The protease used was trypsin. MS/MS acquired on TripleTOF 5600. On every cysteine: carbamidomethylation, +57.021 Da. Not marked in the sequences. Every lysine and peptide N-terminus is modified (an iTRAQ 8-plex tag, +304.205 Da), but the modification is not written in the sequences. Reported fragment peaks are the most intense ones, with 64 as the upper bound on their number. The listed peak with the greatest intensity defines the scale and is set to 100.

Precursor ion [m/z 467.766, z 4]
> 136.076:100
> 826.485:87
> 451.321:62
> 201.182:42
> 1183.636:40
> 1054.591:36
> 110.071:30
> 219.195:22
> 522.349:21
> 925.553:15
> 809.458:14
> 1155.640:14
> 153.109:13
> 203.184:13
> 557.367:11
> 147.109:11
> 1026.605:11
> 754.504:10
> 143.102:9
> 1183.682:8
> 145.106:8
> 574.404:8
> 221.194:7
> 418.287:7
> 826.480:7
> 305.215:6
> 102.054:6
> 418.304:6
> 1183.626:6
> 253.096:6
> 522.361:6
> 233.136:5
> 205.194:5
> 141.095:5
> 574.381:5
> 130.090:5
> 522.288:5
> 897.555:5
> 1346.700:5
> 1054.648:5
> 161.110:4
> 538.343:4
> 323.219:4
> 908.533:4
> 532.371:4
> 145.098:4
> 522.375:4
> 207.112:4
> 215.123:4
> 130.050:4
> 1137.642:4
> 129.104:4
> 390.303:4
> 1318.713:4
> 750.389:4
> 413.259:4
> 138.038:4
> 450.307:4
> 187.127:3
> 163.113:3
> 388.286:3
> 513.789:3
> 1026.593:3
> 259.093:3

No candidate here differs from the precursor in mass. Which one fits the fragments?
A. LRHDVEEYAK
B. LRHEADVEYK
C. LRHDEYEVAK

LRHDVEEYAK, choice A.

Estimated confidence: secure
Annotation: 102.05 -> immonium E | 110.07 -> immonium H | 136.08 -> immonium Y | 253.10 -> internal-HD | 259.09 -> internal-EE | 305.22 -> tag ion | 390.30 -> a1 | 418.30 -> b1 | 451.32 -> y1 | 522.36 -> y2 | 557.37 -> b2-NH3 | 574.40 -> b2 | 809.46 -> b4-NH3 | 826.49 -> b4 | 897.56 -> a5 | 908.53 -> b5-NH3 | 925.55 -> b5 | 1026.61 -> a6 | 1054.59 -> b6 | 1155.64 -> a7 | 1183.64 -> b7 | 1318.71 -> a8 | 1346.70 -> b8